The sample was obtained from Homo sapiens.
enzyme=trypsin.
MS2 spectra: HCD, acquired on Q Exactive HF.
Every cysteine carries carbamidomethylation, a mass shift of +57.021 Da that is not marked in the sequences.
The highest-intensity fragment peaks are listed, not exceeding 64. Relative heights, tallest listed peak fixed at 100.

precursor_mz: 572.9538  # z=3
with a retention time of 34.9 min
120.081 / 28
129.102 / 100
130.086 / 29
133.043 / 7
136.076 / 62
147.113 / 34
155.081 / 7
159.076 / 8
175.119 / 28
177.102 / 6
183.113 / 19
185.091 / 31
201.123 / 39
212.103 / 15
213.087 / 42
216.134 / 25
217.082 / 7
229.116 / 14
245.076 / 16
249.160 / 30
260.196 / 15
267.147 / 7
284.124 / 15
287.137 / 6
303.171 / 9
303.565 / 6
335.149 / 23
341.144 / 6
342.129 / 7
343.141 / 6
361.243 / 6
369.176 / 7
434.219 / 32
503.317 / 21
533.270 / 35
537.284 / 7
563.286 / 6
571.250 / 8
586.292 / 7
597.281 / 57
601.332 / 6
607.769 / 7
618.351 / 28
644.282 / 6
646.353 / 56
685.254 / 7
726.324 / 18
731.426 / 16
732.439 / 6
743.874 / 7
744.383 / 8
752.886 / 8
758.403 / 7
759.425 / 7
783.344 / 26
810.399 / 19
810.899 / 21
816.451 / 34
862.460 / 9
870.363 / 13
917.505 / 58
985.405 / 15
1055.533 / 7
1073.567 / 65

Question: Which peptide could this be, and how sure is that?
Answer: PDESSKPNMIDAATLK (confidence 99%)

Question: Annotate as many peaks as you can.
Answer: y1 = 147.113, y2 = 260.196, y3 = 361.243, y5 = 503.317, y6 = 618.351, y7 = 731.426, y8 = 862.460, y10 = 1073.567, y10(2+) = 537.284, y11(2+) = 601.332, y14(2+) = 752.886, y15(2+) = 810.399, b2 = 213.087, b3 = 342.129, b6 = 644.282, b11(2+) = 607.769, y1-18 = 129.102, y1-17 = 130.086, y14-18(2+) = 743.874, a2 = 185.091, int. PNM = 343.141, int. PNMID = 571.250, y15(2+)+i = 810.899

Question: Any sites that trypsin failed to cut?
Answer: No missed sites.